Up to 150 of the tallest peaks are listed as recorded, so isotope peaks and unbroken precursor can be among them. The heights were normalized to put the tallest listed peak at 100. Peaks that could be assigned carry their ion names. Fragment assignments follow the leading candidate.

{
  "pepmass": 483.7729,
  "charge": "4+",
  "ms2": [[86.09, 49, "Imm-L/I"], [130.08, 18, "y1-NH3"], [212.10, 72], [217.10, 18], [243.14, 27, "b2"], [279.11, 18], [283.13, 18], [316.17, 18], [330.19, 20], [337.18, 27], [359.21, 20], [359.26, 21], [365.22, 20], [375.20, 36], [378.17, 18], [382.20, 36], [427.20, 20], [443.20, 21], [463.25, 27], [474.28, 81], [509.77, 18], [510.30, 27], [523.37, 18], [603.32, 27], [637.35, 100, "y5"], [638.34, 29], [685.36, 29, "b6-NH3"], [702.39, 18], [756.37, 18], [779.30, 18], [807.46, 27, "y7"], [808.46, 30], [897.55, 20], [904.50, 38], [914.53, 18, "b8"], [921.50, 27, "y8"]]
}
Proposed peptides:
1. IEVVNFLVPNAVYDIVK (0.90)
Modifications: none | Elemental formula: C92H146N20O25 | Precursor error: -7.4 ppm | Intensity explained: 28% | Cleavages seen: 5 of 16 | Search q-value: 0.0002 | Neutral mass: 1931.062 Da | Residues the ladder does not order: I1-E2, V3-V8, A11-V12, Y13-K17

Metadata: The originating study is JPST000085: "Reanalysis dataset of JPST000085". Organism of origin: Homo sapiens. Sample details: strain: 585A1 induced pluripotent stem cell line; material: cells. Protease: trypsin. The instrument was TripleTOF 5600.